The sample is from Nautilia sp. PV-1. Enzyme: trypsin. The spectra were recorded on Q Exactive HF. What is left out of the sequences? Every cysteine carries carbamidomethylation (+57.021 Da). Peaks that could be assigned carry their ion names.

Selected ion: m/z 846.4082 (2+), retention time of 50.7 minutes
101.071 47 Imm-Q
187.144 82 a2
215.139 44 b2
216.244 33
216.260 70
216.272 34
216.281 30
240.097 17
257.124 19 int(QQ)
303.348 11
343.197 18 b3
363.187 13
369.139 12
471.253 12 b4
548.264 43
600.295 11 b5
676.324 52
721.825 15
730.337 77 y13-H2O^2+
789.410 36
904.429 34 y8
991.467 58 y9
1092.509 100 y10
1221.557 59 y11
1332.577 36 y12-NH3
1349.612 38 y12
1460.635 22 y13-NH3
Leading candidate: TLQQETSEIQANSDK (confidence 90%)
Formula: C68H114N20O30
Explained intensity: 64%
Backbone bonds with an ion: 6 of 14
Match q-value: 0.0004
Source protein: Methyl-accepting chemotaxis sensory transducer (NAMH_0537, B9L8J5)
Residues: 304-318
Precursor neutral mass: 1690.802 Da
Order not fixed by the main ion series: T1-L2, E8-K15